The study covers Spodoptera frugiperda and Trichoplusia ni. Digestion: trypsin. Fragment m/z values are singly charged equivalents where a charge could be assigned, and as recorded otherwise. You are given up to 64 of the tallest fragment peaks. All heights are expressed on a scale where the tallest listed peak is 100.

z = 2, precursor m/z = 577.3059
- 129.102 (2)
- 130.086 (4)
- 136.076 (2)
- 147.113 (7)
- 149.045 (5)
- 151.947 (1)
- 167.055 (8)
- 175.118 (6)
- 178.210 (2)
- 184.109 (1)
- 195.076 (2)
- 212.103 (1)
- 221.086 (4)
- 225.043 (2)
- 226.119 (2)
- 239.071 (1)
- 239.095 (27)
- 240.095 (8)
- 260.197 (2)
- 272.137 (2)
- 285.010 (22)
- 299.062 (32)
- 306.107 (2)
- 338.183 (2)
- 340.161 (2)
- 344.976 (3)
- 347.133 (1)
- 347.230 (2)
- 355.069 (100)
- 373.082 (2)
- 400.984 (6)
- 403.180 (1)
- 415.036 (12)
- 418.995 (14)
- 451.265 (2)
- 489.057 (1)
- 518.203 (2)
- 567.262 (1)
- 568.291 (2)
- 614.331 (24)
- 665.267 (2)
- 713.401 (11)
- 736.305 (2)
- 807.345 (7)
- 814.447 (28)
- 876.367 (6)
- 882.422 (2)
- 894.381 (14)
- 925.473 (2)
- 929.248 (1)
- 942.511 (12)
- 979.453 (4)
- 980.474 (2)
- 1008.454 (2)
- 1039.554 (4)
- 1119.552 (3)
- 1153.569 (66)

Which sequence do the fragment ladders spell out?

The uncharged mass of the precursor at m/z 577.3059 (2+) is 1152.597 Da.

y ladder, starting at 19.018 for water plus a proton, read from the C-terminus:
y1 175.118: +156.100 = R
y2 338.183: +163.065 = Y
y3 451.265: +113.082 = L/I
y4 614.331: +163.066 = Y
y5 713.401: +99.070 = V
y6 814.447: +101.046 = T
y7 942.511: +128.064 = Q
y8 1039.554: +97.043 = P
From the last y ion to the intact peptide (MH+): 114.05 = N

b fragments, read from the N-terminus, starting with one proton (1.007):
b2 212.103: +211.096 = a gap that could be N + P
b3 340.161: +128.058 = Q

Peptide: NPQTVYLYR | calculated mass: 1152.593 Da. Note that the steps do not separate L from I.

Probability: 0.99
Identified fragments: immonium Y = 136.076, y1 = 175.118, a2 = 184.109, b2-NH3 = 195.076, b2 = 212.103, y2 = 338.183, b3 = 340.161, y3 = 451.265, p-H2O²⁺ = 568.291, y4 = 614.331, y5 = 713.401, y6 = 814.447, y7-NH3 = 925.473, y7 = 942.511, y8 = 1039.554